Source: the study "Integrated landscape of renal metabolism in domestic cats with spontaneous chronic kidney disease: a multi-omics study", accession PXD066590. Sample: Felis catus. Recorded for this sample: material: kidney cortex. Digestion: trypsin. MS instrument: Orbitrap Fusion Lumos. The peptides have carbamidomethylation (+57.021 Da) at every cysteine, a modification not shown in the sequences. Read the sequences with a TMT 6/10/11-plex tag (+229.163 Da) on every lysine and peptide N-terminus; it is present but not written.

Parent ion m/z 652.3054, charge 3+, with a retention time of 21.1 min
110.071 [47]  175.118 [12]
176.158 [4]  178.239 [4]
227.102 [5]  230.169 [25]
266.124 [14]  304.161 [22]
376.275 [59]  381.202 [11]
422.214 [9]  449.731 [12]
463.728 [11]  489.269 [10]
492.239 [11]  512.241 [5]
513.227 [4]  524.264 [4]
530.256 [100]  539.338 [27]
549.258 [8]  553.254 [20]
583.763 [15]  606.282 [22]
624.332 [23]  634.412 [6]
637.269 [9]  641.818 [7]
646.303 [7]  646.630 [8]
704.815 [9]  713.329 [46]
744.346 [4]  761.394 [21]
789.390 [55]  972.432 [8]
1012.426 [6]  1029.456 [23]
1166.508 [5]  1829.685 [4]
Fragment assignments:
175.118  y1
304.161  y2
530.256  y4
744.346  y6
972.432  y8
1029.456  y9
1166.508  y10
583.763  y10^2+
489.269  b2
789.390  b4
463.728  b5^2+
492.239  b6^2+
549.258  b7^2+
606.282  b8^2+
713.329  b10^2+
512.241  y4-H2O
513.227  y4-NH3
1012.426  y9-NH3
704.815  b10-NH3^2+
624.332  a3
761.394  a4
646.303  precursor-H2O^3+
646.630  precursor-NH3^3+
227.102  PE internal
110.071  immonium H
230.169  intact tag
Top hit: VCYHHGNNVDPEER
Estimated probability: 99%
Other possibilities: none in contention
Theoretical neutral mass: 1953.8954 Da; Explained intensity: 73%; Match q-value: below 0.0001; Protein: FAD dependent oxidoreductase domain-containing protein (PIPOX, A0ABI8ALK1); Residues: 272-285; Measured neutral mass: 1953.894 Da